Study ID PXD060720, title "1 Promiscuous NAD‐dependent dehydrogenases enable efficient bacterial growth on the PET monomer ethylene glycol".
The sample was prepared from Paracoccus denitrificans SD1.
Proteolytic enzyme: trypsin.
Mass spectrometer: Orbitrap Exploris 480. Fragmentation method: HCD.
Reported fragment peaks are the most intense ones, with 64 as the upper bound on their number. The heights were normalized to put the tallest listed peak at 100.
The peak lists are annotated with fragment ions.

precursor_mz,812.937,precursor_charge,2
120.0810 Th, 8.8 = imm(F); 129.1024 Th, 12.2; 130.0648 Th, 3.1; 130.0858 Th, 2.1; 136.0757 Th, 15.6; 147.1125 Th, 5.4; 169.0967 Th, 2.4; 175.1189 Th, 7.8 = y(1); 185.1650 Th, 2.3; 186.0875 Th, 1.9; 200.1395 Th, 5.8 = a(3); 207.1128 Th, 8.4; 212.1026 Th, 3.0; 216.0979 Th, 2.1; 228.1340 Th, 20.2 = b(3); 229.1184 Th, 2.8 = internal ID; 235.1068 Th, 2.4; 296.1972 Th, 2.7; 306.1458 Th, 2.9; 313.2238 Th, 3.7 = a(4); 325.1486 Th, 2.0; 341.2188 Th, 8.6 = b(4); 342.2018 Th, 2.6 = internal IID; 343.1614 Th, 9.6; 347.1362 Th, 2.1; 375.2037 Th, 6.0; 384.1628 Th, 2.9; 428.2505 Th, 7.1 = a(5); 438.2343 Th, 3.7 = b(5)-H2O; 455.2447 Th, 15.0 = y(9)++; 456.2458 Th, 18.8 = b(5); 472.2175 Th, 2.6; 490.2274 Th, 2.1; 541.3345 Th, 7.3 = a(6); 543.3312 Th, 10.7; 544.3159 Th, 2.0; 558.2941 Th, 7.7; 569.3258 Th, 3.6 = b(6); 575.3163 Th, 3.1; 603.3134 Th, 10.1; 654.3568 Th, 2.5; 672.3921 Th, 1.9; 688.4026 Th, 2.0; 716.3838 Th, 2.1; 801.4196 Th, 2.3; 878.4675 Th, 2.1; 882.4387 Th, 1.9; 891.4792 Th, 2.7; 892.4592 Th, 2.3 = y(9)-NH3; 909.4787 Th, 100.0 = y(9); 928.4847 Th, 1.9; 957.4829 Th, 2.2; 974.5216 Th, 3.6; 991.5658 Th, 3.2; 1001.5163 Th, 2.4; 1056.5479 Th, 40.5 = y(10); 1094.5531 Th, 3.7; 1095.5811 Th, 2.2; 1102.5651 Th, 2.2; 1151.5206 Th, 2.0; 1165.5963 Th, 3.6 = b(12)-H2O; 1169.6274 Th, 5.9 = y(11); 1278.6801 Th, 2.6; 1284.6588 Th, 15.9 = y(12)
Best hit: GGIIDIFPPGDTGPIR (fairly confident)
Mods: none
Calculated monoisotopic mass: 1623.8621 Da
Share of listed intensity explained: 62%
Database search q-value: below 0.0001
Protein: Transcription-repair-coupling factor (mfd, A1B8N3)
Location: 160-175
Precursor neutral mass: 1623.859 Da
Stretches of unproven order: G1-I3, P8-I15